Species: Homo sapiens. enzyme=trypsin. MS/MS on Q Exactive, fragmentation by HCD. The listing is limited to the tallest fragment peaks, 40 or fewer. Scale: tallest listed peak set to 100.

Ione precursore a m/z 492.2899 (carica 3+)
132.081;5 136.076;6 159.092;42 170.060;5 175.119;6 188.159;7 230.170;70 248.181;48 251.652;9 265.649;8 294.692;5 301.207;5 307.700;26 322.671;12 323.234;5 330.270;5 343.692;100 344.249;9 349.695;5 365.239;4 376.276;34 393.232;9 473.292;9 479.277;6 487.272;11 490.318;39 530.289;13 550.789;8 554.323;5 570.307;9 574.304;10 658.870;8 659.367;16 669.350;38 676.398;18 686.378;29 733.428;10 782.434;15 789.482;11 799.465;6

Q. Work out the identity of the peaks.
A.
376.276 y1 +K[+229.1629]
490.318 y2 +N
676.398 y3 +W
789.482 y4 +I
686.378 b4
343.692 b4^2+
799.465 b5 +I
473.292 y2-NH3
659.367 y3-NH3
554.323 b3-NH3
669.350 b4-NH3
782.434 b5-NH3
159.092 W immonium
230.170 tag ion

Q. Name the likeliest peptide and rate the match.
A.
1. [+229.1629]-RQGDIWNK[+229.1629] - 0.99

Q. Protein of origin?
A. Stalled ribosome sensor GCN1 (GCN1, Q92616), residues 134 to 141.